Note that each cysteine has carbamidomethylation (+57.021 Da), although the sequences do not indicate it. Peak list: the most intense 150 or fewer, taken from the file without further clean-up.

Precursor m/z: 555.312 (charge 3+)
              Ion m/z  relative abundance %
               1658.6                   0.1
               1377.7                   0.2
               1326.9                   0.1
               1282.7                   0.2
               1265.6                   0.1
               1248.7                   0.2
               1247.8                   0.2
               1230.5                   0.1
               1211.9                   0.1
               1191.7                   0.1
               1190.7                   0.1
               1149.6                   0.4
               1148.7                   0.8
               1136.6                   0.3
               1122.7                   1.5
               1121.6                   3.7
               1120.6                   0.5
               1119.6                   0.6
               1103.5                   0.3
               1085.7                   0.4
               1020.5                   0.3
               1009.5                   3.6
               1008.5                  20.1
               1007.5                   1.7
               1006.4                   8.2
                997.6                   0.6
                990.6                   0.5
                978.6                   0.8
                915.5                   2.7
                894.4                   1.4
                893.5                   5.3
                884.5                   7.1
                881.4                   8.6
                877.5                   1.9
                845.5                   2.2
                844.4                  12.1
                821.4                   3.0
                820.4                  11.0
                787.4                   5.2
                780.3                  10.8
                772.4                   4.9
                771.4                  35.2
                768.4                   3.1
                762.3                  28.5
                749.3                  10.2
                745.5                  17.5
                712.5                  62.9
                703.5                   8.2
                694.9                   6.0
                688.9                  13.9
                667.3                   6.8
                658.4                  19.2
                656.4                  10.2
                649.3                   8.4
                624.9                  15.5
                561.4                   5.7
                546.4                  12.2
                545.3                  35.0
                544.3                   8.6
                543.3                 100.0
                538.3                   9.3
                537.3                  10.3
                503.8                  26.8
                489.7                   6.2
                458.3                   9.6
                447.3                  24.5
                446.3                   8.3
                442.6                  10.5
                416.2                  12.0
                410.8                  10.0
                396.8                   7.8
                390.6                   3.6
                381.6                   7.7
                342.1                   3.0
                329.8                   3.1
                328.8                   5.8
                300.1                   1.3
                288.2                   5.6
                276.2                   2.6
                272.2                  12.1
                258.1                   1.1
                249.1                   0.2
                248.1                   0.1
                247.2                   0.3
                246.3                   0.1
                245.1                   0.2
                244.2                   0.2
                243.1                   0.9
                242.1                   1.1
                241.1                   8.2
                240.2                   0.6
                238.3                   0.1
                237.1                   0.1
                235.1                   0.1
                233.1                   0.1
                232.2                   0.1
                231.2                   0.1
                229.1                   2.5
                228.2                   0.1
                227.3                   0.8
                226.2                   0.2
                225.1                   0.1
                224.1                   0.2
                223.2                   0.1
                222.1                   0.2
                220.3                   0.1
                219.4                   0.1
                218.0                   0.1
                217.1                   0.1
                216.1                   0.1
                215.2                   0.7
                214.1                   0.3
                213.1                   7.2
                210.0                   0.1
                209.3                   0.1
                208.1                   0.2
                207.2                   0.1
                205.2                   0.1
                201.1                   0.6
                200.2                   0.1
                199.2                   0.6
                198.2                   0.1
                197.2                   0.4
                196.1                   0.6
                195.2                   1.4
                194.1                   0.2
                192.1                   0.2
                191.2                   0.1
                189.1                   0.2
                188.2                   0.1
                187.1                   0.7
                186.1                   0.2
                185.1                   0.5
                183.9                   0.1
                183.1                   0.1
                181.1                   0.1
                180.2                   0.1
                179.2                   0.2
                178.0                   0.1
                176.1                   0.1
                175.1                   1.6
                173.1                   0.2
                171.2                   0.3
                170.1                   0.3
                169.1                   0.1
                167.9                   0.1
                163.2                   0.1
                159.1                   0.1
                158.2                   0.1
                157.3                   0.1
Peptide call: (+26)-DVPDLTLIDLPGITR - 45%; anything else - 55%
What each peak is: 276.2 -> y2+ | 446.3 -> y4+ | 543.3 -> y5+ | 272.2 -> y5++ | 656.4 -> y6+ | 328.8 -> y6++ | 771.4 -> y7+ | 884.5 -> y8+ | 442.6 -> y8++ | 712.5 -> y13++ | 241.1 -> b2+ | 667.3 -> b6+ | 780.3 -> b7+ | 390.6 -> b7++ | 893.5 -> b8+ | 447.3 -> b8++ | 1008.5 -> b9+ | 1121.6 -> b10+ | 561.4 -> b10++ | 694.9 -> b13++ | 745.5 -> b14++ | 703.5 -> y13-H2O++ | 649.3 -> b6-H2O+ | 381.6 -> b7-H2O++ | 213.1 -> a2+ | 762.3 -> b7-H2O+ or y14++ | 544.3 -> y5+ iso1 | 772.4 -> y7+ iso1 | 894.4 -> b8+ iso1 | 1009.5 -> b9+ iso1 | 1122.7 -> b10+ iso1

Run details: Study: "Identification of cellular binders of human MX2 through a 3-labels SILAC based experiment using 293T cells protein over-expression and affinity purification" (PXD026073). The sample derives from Homo sapiens. Conditions of this sample: strain: 293T; material: cell lysate; extract: streptavidin affinity purification. The proteins had been digested by trypsin. Acquisition was done on LTQ Orbitrap Velos. Fragments were measured at unit resolution, so match them within 0.5 m/z.